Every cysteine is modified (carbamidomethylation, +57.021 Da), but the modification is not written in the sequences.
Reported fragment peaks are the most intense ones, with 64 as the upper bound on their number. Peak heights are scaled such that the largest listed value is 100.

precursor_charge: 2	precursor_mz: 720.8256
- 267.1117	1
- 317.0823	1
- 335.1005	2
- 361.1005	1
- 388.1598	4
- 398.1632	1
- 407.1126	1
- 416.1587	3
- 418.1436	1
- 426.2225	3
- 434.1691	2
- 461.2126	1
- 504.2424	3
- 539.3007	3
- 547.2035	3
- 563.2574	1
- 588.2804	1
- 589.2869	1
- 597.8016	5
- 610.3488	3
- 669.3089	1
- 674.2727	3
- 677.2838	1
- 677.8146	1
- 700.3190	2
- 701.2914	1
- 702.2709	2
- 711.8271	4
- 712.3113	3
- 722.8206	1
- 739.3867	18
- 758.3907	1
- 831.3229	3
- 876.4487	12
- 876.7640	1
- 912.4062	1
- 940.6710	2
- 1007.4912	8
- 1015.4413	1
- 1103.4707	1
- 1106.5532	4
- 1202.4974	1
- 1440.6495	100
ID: SCSVMHEALHNR
Probability: 99%
Theoretical neutral mass: 1439.6398 Da
Mass error: -2.2 ppm
Bonds covered: 7 of 11
Source protein: Immunoglobulin heavy constant gamma 3 (IGHG3, P01860)
Location: 354-365
Organism: Homo sapiens
Cleavage: one end was not made by the enzyme
Assignments: 426.2225 (y3 +HNR) | 539.3007 (y4 +L) | 610.3488 (y5 +A) | 739.3867 (y6 +E) | 876.4487 (y7 +H) | 1007.4912 (y8 +M) | 504.2424 (y8++) | 1106.5532 (y9 +V) | 335.1005 (b3 +SCS) | 434.1691 (b4 +V) | 702.2709 (b6 +MH) | 831.3229 (b7 +E) | 416.1587 (b7++) | 1015.4413 (b9 +AL) | 588.2804 (y10-H2O++) | 547.2035 (b5-H2O) | 674.2727 (a6) | 711.8271 (prec-H2O++) | 712.3113 (prec-NH3++) | 1440.6495 (prec)

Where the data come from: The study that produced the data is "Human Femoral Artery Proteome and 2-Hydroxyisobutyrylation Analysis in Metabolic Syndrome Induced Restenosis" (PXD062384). Source species: Homo sapiens. Protease used: trypsin. Measurements were performed with timsTOF Pro as the instrument. Multiply charged fragments may be listed at their singly charged m/z, since the data were charge-deconvoluted.